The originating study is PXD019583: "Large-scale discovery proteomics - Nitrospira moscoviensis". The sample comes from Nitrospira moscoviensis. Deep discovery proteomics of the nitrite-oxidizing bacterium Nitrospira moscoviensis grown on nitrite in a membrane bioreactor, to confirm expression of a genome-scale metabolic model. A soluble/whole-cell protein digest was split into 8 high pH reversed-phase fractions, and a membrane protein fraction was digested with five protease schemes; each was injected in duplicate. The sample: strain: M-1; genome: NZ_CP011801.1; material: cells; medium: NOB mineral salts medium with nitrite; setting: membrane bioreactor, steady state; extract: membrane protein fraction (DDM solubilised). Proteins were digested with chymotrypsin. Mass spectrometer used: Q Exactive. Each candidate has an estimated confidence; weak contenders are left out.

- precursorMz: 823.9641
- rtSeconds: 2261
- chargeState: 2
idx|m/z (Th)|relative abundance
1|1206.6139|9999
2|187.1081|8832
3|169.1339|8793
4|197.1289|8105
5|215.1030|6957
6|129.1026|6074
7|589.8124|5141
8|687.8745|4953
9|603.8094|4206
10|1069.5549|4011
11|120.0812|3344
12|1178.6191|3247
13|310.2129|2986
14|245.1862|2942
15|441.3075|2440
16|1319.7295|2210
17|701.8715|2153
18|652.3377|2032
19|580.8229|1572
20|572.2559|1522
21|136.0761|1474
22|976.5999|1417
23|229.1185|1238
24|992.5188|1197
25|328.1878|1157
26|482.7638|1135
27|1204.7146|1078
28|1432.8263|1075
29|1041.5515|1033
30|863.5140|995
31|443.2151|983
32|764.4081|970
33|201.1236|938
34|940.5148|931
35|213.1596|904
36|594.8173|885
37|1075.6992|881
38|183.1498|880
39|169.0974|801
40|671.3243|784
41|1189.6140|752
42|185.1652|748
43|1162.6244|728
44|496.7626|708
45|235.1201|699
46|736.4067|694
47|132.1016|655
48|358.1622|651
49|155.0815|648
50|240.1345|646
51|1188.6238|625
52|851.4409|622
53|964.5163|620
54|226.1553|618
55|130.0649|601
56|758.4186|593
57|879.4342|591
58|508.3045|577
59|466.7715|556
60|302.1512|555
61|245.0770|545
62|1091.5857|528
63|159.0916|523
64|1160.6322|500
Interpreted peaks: y1 132.1016; internal-PV-CO 169.1339; internal-VL-CO 185.1652; a2 187.1081; internal-PV 197.1289; internal-LD-CO 201.1236; internal-VL 213.1596; b2 215.1030; internal-LD 229.1185; internal-HP 235.1201; internal-DE 245.0770; y2 245.1862; internal-PVL 310.2129; b3 328.1878; internal-LDE 358.1622; y4 441.3075; b4 443.2151; b5 572.2559; b10++ 603.8094; b11++ 652.3377; b6 671.3243; b12++ 701.8715; b13++ 758.4186; y7 863.5140; b8 940.5148; y8 976.5999; b9 1069.5549; a10 1178.6191; y10 1204.7146; b10 1206.6139; y11 1319.7295; y12 1432.8263
Peptide matches:
* DVLDEVIREHPVLL (0.99)
Modified residues: none; Molecular formula: C74H123N19O23; Precursor mass error: +5.9 ppm; Protein: DNA-directed RNA polymerase subunit beta' (rpoC, A0A0K2G9J9); Organism: Nitrospira moscoviensis; Residues whose order the peaks leave open: D1-V2